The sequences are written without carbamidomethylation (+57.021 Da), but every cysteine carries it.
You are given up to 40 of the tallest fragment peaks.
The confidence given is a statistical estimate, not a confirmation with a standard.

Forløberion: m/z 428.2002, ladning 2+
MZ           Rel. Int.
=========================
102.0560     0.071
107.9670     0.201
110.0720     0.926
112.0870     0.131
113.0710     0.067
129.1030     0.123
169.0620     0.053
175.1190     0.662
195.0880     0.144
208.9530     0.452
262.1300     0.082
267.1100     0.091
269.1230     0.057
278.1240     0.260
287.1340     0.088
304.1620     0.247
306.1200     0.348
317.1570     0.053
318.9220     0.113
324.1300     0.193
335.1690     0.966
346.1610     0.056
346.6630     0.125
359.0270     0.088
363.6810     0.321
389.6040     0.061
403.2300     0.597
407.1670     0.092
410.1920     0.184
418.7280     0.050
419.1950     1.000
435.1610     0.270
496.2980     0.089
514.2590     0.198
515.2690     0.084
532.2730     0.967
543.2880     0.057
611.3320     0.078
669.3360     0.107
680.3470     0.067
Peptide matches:
  EGHEVER (confidence 99%)
Mods: none; Backbone bonds with an ion: 6 of 6; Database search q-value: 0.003; Organism: Burkholderia thailandensis; Observed mass: 854.386 Da
Assigned peaks:
- 419.20: prec-H2O(2+)
- 532.27: y4
- 335.17: y5(2+)
- 110.07: immonium H
- 175.12: y1
- 403.23: y3
- 306.12: b3-H2O
- 363.68: y6(2+)
- 435.16: b4-H2O
- 304.16: y2
- 514.26: y4-H2O
- 324.13: b3
- 195.09: int. GH
- 112.09: immonium R-NH3
- 669.34: y5
- 267.11: int. HE
- 287.13: y2-NH3
- 102.06: a1
- 169.06: b2-H2O

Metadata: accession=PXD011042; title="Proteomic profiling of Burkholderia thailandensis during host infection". Species listed for the study: Homo sapiens and Burkholderia thailandensis. The sample: extract: total lysate (input); fraction: gel band 9. The peptides come from proteins digested with trypsin. Measured on Q Exactive.